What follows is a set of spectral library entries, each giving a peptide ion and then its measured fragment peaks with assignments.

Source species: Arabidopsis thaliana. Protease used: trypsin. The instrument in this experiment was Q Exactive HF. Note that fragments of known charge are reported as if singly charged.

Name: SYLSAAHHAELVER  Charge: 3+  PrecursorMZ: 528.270
(223.1077, 100) <a2>
(1332.7032, 91) <y12>
(1219.6176, 84) <y11>
(841.4779, 72)
(853.4525, 44) <y7>
(753.3514, 43)
(186.0873, 38)
(757.4316, 32)
(251.1026, 31) <b2>
(771.3873, 31)
(856.5017, 30)
(990.5141, 27) <y8>
(136.0757, 25) <Y immonium>
(870.4575, 24)
(185.1647, 21) <LV-28 internal>
(716.3929, 20) <y6>
(957.5457, 20)
(1132.5837, 19) <y10>
(199.1080, 15)
(658.3018, 15)
(175.1208, 14) <y1>
(745.4226, 13)
(110.0717, 13) <H immonium>
(171.1126, 12)
(288.2032, 12)
(181.0966, 11)
(1061.5488, 11) <y9>
(129.1025, 11)
(147.1127, 10)
(169.0610, 9)
(657.8495, 9) <y12-18^2+>
(285.1556, 9)
(230.0815, 8)
(130.0869, 8)
(213.1603, 8) <LV internal>
(120.0811, 8)
(201.1236, 6) <LS internal>
(173.1283, 6) <LS-28 internal>
(367.1714, 6) <SAAH internal>
(744.4228, 6)
Estimated probability: 99%

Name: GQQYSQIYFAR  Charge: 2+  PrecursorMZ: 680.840
(1047.5258, 100) <y8>
(884.4617, 97) <y7>
(1175.5824, 63) <y9>
(186.0873, 61) <b2>
(227.1753, 54)
(556.2873, 53) <y4>
(199.1805, 44)
(1006.4672, 39)
(1157.5725, 37) <y9-18>
(669.3732, 35) <y5>
(314.1453, 33) <b3>
(284.1963, 32)
(169.0608, 31) <b2-17>
(435.2244, 31)
(101.0714, 28) <Q immonium>
(1077.5050, 28)
(893.4013, 27)
(797.4286, 27) <y6>
(175.1189, 27) <y1>
(393.2245, 26) <y3>
(171.1126, 22)
(143.1179, 22)
(185.1286, 21)
(297.1191, 21) <b3-17>
(935.4335, 20)
(216.0979, 20) <SQ internal>
(129.1024, 19)
(407.2292, 19)
(136.0757, 19) <Y immonium>
(417.2128, 18)
(251.1021, 15) <YS internal>
(272.1614, 15)
(242.1498, 15) <QI internal>
(1143.4490, 15)
(1121.4746, 15)
(246.1559, 15) <y2>
(129.0663, 14)
(273.1189, 13)
(862.4282, 13)
(364.1861, 13)
Estimated probability: 90%